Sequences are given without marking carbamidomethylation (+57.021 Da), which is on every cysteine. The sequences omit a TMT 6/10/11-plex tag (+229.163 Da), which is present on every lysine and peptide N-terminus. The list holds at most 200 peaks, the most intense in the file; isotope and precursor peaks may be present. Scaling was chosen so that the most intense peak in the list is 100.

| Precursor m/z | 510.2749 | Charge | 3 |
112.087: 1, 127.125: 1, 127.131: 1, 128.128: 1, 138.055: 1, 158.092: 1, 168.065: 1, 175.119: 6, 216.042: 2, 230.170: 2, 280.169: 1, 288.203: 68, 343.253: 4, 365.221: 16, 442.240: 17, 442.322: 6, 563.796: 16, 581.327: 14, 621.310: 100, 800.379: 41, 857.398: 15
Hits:
* LVY[+79.9663]DGIRDIR (firm)
Formula: C62[13C]4H111N17[15N]O21P | Theoretical neutral mass: 1527.8013 Da | Precursor error: +1.0 ppm | From protein: Catenin alpha-1 (CTNNA1, P35221) | Residues: 617-626 | Neutral mass: 1527.803 Da | Order taken from the database: Y3-D4
Peak identities: 175.119 = y1; 288.203 = y2; 280.169 = y4(2+); 365.221 = y6(2+); 343.253 = b1; 442.322 = b2; 800.379 = b4; 857.398 = b5; 563.796 = b7(2+); 621.310 = b8(2+); 158.092 = y1-NH3; 442.240 = internal DGIR; 112.087 = imm(R-NH3); 216.042 = imm(Y(ph)); 230.170 = whole tag; 127.125 = tag reporter; 127.131 = tag reporter; 128.128 = tag reporter

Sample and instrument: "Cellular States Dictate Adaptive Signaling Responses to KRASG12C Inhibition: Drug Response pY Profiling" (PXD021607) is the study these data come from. The sample derives from Homo sapiens. Conditions of this sample: material: KRAS G12C lung cancer cell lines; genotype: KRAS G12C; extract: phosphotyrosine peptide enrichment (anti-pY-1000 and IMAC). Digestion protease: trypsin. Note that the instrument was Q Exactive.